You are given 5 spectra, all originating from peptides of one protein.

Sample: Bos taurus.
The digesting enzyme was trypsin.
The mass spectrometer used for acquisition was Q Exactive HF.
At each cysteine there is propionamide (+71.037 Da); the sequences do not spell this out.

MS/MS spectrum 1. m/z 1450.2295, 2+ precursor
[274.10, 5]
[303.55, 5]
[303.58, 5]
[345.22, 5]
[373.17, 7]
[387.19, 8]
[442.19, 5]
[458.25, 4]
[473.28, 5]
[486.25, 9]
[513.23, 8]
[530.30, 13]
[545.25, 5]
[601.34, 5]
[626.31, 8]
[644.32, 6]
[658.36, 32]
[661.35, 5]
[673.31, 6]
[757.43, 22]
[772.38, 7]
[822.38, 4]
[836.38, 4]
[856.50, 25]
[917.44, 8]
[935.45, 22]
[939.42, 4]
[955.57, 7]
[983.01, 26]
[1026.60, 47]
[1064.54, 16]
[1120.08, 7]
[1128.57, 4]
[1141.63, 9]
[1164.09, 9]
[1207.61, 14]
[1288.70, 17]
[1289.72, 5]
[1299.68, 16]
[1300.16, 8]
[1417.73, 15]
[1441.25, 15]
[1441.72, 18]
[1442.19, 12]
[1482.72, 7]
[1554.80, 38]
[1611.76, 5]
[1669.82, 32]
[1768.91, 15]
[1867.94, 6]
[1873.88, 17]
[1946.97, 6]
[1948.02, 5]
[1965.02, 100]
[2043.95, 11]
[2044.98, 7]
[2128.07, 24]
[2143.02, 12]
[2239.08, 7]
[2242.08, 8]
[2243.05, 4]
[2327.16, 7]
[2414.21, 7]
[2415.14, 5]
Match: VSDAISAQYPVVDHEFDAVVVGAGGAGLR
Chance of being right: 99%
Ion assignments:
int. SDA 274.10
y3 345.22
b4 373.17
int. SDAI 387.19
y5 473.28
b5 486.25
y6 530.30
y7 601.34
b7-H2O 626.31
b7 644.32
y8 658.36
y9 757.43
b8 772.38
y10 856.50
b9-H2O 917.44
b9 935.45
y11 955.57
y20^2 983.01
y12 1026.60
y21^2 1064.54
y22^2 1128.57
y13 1141.63
y23^2 1164.09
y24^2 1207.61
y14 1288.70
y26^2 1299.68
y15 1417.73
precursor-NH3^2 1441.72
b14 1482.72
y16 1554.80
b15 1611.76
y17 1669.82
y18 1768.91
y19 1867.94
b17 1873.88
y20 1965.02
b19 2043.95
y21 2128.07
b20 2143.02
y22-NH3 2239.08
b21 2242.08
y23 2327.16
y24 2414.21

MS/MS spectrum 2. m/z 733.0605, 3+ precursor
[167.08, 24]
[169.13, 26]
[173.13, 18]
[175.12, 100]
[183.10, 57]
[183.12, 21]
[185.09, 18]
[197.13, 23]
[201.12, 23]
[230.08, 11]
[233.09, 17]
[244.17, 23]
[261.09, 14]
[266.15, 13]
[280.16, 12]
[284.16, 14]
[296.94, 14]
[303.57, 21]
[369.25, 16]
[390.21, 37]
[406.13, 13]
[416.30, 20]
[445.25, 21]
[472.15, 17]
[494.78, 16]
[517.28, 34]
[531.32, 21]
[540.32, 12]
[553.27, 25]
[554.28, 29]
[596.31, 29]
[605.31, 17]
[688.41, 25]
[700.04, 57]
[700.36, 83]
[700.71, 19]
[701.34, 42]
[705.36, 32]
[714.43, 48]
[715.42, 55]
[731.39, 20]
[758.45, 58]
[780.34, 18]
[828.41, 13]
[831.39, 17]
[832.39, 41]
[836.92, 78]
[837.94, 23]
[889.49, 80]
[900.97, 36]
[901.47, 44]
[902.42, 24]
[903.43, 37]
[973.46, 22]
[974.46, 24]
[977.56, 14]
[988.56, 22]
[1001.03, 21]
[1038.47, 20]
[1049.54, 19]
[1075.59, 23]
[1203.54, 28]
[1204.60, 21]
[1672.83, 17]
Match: VPSIKPNAGEESVMNLDKLR
Chance of being right: 99%
Ion assignments:
a2 169.13
y1 175.12
b2 197.13
b3-H2O 266.15
b3 284.16
y3 416.30
y7^2 445.25
y8^2 494.78
y4 531.32
b11-NH3^2 553.27
b12-H2O^2 596.31
b12^2 605.31
y6 758.45
y15-NH3^2 828.41
y15^2 836.92
y7 889.49
y16^2 900.97
y16^2 isotope 901.47
y8 988.56
y18^2 1001.03
y19^2 1049.54
y9 1075.59
y15 1672.83

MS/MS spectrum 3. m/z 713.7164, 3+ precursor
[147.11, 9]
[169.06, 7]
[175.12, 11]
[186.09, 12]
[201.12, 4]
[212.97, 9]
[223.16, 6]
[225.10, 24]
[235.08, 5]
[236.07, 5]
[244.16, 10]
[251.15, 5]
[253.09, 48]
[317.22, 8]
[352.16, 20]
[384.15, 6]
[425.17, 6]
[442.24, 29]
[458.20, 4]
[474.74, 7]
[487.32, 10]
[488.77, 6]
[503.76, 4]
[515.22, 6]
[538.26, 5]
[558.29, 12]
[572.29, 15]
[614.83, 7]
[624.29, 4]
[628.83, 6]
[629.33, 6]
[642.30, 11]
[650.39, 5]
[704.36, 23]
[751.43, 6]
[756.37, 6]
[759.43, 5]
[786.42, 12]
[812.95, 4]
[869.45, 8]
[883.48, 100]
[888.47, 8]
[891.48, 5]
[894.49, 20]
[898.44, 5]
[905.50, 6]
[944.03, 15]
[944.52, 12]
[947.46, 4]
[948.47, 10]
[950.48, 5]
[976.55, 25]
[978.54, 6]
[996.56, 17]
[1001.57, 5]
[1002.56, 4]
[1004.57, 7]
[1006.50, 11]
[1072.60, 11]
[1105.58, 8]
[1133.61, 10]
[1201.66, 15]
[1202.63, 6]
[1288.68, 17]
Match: DHVYLQLHHLPPAQLAMR
Chance of being right: 99%
Ion assignments:
y1 175.12
int. LH-CO 223.16
a2 225.10
b2-H2O 235.08
int. LH 251.15
b2 253.09
b3 352.16
y8^2 442.24
b8^2 503.76
b4 515.22
b9^2 572.29
b10^2 628.83
b10^2 isotope 629.33
b6 756.37
y7 786.42
y14^2 812.95
b7 869.45
y8 883.48
y15^2 894.49
y16^2 944.03
y9 996.56
b8 1006.50
y10 1133.61

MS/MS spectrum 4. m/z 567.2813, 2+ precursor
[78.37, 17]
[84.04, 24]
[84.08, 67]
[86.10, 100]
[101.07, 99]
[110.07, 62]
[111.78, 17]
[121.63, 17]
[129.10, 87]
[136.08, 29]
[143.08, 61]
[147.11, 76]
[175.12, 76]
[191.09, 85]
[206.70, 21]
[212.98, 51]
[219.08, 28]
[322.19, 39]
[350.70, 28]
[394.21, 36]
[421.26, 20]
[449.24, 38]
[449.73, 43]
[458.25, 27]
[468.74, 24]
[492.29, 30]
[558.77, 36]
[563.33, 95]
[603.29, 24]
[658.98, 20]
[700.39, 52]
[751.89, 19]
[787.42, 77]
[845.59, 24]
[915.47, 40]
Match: SMQSHAAVFR
Chance of being right: 99%
Ion assignments:
immonium Q-NH3 84.04
immonium Q 101.07
immonium H 110.07
int. AA 143.08
y1 175.12
a2 191.09
b2 219.08
y2 322.19
y6^2 350.70
y7^2 394.21
y3 421.26
y8-H2O^2 449.24
y8-NH3^2 449.73
y8^2 458.25
y4 492.29
precursor-NH3^2 558.77
y5 563.33
y6 700.39
y7 787.42
y8 915.47

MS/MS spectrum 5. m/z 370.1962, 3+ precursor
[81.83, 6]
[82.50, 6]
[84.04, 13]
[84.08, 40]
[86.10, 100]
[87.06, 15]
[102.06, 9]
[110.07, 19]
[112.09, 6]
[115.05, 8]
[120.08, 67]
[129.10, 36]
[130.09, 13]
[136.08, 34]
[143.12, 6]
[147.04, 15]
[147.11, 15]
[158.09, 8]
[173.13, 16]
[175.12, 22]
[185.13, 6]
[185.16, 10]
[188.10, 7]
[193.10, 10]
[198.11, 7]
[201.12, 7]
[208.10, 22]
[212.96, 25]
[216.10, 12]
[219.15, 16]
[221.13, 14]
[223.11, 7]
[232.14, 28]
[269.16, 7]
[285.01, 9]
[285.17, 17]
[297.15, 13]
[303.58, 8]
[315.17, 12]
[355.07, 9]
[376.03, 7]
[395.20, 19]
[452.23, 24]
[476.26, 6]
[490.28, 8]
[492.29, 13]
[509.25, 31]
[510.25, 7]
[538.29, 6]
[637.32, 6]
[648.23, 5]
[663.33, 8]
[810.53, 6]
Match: NTVIATGGYGR
Chance of being right: 99%
Ion assignments:
immonium L/I 86.10
a1 87.06
immonium R-NH3 112.09
int. GG 115.05
immonium Y 136.08
y1-NH3 158.09
int. TV-CO 173.13
y1 175.12
int. IA 185.13
a2 188.10
y3^2 198.11
int. TV 201.12
b2 216.10
y2 232.14
b3-H2O 297.15
b3 315.17
y3 395.20
y4 452.23
y5 509.25
y7-H2O 663.33

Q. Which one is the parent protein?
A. Succinate dehydrogenase [ubiquinone] flavoprotein subunit, mitochondrial (SDHA, P31039).

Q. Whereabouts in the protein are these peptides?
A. VSDAISAQYPVVDHEFDAVVVGAGGAGLR (48-76), NTVIATGGYGR (252-262), DHVYLQLHHLPPAQLAMR (363-380), VPSIKPNAGEESVMNLDKLR (482-501), SMQSHAAVFR (519-528).

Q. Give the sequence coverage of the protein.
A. 88 of the 665 residues, or 13%.